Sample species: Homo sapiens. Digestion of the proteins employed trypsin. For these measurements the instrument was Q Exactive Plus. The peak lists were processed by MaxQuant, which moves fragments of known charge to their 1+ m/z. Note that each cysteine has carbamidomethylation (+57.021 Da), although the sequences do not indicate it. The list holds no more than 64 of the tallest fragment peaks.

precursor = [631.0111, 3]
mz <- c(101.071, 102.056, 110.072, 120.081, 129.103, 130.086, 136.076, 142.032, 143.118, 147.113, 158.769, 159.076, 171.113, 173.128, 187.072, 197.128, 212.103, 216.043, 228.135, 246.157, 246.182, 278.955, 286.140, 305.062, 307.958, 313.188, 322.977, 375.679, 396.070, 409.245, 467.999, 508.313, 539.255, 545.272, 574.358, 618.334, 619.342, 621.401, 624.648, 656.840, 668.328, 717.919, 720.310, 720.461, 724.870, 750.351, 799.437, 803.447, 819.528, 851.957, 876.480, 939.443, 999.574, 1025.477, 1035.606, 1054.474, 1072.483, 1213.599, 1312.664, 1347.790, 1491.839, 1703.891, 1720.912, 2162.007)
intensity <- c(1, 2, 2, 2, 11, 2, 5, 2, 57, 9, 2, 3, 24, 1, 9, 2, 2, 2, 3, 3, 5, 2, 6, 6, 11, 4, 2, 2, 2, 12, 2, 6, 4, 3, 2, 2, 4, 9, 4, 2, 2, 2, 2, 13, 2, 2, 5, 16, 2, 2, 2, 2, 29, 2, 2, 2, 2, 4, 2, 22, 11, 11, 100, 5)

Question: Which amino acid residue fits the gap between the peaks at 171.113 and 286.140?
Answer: A residue mass of 115.027, that of aspartate (D), matches the observed gap of 115.027.

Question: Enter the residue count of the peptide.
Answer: Its length is 18 residues.

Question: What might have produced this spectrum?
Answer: AVDNGSPSKESVVLVYVK
Probability correct: 99%

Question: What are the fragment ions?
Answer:
y16: 1720.912
a2: 143.118
b2: 171.113
y12: 1347.790
y15++: 803.447
y6: 720.461
y3: 409.245
y14: 1491.839
y16-NH3: 1703.891
y1-H2O: 129.103
y5: 621.401
y1: 147.113
b3: 286.140
y4: 508.313
y2: 246.182
immonium Y: 136.076
internal-PSK: 313.188
y7: 819.528
b11: 1072.483
y16-H2O++: 851.957
y9: 1035.606
y1-NH3: 130.086
immonium E: 102.056
y13++: 717.919
b11-H2O: 1054.474